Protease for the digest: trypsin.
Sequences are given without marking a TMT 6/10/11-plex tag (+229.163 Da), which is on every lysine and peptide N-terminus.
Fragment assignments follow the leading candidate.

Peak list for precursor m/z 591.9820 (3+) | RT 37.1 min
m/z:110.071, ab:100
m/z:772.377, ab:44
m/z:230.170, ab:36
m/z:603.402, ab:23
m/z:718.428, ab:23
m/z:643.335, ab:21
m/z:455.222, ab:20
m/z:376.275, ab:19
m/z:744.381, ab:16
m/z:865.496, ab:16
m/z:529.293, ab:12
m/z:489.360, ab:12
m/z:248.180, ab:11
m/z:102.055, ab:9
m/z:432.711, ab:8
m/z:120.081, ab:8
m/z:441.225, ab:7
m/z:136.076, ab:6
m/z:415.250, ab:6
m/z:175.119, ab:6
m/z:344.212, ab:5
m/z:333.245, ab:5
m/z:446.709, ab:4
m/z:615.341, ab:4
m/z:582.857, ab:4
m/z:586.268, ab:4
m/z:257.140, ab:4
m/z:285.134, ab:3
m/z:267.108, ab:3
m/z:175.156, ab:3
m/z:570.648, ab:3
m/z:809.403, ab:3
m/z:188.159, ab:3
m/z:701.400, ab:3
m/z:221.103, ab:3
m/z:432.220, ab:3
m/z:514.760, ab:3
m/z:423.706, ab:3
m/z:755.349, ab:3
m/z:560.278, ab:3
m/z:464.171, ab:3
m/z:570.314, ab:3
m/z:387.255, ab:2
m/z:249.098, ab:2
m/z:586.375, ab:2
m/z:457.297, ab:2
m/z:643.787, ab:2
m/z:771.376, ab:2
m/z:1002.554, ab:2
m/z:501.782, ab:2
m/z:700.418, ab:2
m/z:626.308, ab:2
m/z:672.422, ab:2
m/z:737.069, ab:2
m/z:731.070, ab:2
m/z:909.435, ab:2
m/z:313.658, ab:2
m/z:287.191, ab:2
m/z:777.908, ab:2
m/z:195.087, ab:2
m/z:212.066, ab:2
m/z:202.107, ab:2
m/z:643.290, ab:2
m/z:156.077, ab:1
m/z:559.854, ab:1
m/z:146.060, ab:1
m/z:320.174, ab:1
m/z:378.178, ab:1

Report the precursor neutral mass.
1772.924 Da, found by subtracting 1.00728 from the m/z and multiplying the difference by 3.

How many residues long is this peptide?
Peptide length = 12 residues.

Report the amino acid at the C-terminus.
Lysine (K)

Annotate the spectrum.
- 110.07: imm. H
- 772.38: b6
- 230.17: cleaved tag
- 603.40: y3
- 718.43: y4
- 643.34: b5
- 455.22: b7++
- 376.28: y1
- 744.38: a6
- 865.50: y5
- 529.29: b4
- 489.36: y2
- 102.06: imm. E
- 120.08: imm. F
- 415.25: b3
- 344.21: b2
- 446.71: b7-NH3++
- 615.34: a5
- 586.27: b9++
- 257.14: HF-CO internal
- 285.13: HF internal
- 267.11: EH internal
- 701.40: y4-NH3
- 755.35: b6-NH3
- 387.26: a3
- 249.10: EH-H2O internal
- 586.38: y3-NH3
- 643.79: b10++ 13C
- 1002.55: y6
- 501.78: y6++
- 700.42: y4-H2O
- 626.31: b5-NH3
- 909.44: b7
- 287.19: b1
- 643.29: b10++

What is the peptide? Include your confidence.
GGANNEHFN[Deamidated]NLK
Posterior probability: 0.99
Lower-ranked matches: n/a

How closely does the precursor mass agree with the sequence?
The calculated m/z is 591.9810, so the error is +1.7 ppm.

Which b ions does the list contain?
b1, b2, b3, b4, b5, b6, b7, b9 and b10.